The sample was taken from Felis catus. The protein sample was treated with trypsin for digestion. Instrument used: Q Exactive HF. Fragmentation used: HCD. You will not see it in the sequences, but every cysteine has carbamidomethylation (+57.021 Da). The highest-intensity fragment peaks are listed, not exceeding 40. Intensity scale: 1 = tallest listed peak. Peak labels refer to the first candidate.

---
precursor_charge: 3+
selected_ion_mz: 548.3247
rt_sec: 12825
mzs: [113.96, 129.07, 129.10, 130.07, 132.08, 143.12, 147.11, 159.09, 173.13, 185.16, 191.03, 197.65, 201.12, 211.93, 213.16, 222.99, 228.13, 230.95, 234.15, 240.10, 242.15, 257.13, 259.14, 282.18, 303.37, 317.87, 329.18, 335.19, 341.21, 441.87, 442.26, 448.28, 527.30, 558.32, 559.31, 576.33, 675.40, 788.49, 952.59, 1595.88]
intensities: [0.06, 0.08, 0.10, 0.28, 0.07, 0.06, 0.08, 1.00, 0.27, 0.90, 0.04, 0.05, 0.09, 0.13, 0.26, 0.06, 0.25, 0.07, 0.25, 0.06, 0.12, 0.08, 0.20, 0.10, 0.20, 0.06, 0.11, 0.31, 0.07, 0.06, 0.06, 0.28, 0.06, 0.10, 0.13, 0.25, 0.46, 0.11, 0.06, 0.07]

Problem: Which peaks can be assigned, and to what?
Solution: 147.11 [y_1 +K]; 234.15 [y_2 +S]; 335.19 [y_3 +T]; 448.28 [y_4 +L]; 576.33 [y_5 +Q]; 675.40 [y_6 +V]; 788.49 [y_7 +L]; 213.16 [b_2 +LV]; 129.10 [y_1-H2O]; 159.09 [y_3-H2O²⁺]; 558.32 [y_5-H2O]; 559.31 [y_5-NH3]; 282.18 [b_3-H2O]; 185.16 [a_2]; 173.13 [int. SL-CO]; 201.12 [int. SL]; 228.13 [int. VQ]; 242.15 [int. LQ]; 257.13 [int. QQ]; 329.18 [int. SLQ]; 442.26 [int. VQLT]

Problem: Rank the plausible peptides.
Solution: LVSLQQWLVQLTSK
Chance of being right: 99%

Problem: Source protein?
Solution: ATP synthase F(0) complex subunit a (MT-ATP6, P48894), residues 42 to 55; number of other genes with the same peptide: 1.

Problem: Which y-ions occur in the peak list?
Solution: y1, y2, y3, y4, y5, y6 and y7.

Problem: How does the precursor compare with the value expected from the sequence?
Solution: Theoretical m/z = 548.3224, thus error = +4.2 ppm.